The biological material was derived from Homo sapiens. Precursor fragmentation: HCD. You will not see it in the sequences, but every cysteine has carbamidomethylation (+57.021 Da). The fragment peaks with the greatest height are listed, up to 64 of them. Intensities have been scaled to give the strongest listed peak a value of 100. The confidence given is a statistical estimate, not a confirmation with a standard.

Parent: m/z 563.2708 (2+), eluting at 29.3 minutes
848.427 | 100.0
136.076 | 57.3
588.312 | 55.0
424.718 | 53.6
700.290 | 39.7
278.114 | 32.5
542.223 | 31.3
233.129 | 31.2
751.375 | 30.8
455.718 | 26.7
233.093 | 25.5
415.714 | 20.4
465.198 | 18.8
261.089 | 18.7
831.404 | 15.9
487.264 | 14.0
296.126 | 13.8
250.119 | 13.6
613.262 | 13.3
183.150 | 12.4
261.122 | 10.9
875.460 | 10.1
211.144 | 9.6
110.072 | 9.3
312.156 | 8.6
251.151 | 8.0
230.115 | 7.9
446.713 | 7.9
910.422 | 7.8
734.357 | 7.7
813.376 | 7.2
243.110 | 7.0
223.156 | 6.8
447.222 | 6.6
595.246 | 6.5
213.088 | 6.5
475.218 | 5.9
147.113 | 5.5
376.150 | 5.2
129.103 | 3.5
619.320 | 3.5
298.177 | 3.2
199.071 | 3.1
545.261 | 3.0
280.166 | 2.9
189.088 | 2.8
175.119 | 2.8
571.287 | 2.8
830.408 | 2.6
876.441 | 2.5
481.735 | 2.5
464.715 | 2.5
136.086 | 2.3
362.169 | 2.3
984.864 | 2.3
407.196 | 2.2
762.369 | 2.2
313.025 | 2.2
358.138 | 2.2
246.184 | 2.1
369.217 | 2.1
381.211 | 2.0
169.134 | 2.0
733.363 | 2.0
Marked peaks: 848.427 = y7 | 136.076 = imm Y | 588.312 = y5 | 424.718 = y7++ | 278.114 = b2 | 233.129 = PY-CO internal | 751.375 = y6 | 415.714 = y7-H2O++ | 261.089 = b2-NH3 | 831.404 = y7-NH3 | 487.264 = y4 | 250.119 = a2 | 261.122 = PY internal | 230.115 = y2 | 213.088 = y2-NH3 | 619.320 = PYTTR internal | 571.287 = y5-NH3 | 481.735 = y8++ | 362.169 = PYT internal | 358.138 = b3-NH3 | 733.363 = y6-H2O
Shortlist:
1. YNPYTTRPN [0.99]
Modifications: none; Formula: C50H72N14O16; Monoisotopic mass: 1124.5251 Da; Precursor error: +1.8 ppm; Organism: Homo sapiens; Neutral mass: 1124.527 Da; Order taken from the database: T6-R7, P8-N9